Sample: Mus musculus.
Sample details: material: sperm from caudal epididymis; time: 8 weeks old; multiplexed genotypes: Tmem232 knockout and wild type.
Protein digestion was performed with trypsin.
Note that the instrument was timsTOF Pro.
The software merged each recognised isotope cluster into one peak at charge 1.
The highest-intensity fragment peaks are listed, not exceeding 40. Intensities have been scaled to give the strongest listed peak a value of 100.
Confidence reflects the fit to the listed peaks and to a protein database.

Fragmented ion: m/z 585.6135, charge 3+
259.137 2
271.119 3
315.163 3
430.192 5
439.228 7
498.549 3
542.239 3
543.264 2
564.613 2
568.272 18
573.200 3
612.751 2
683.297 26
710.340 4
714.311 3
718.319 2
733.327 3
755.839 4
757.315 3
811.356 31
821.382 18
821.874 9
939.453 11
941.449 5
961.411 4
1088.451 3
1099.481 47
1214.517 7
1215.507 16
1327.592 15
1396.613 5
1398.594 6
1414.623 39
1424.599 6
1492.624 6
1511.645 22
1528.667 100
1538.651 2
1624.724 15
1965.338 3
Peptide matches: {"LLNSLDC[Carbamidomethyl]KQDEYTR": "near certain, 99%"}
Precursor mass error: -6.7 ppm
Backbone bonds with an ion: 11 of 13
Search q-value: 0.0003
From protein: Armadillo repeat-containing protein 12 (Armc12, Q80X86)
Identified fragments: 259.137 is y2-NH3, 315.163 is internal LNS, 430.192 is internal NSLD, 439.228 is y3, 568.272 is y4, 683.297 is y5, 755.839 is y12-H2O++, 811.356 is y6, 821.382 is y13++, 939.453 is y7, 1099.481 is y8, 1214.517 is y9, 1327.592 is y10, 1396.613 is y11-H2O, 1414.623 is y11, 1511.645 is y12-NH3, 1528.667 is y12, 1624.724 is y13-NH3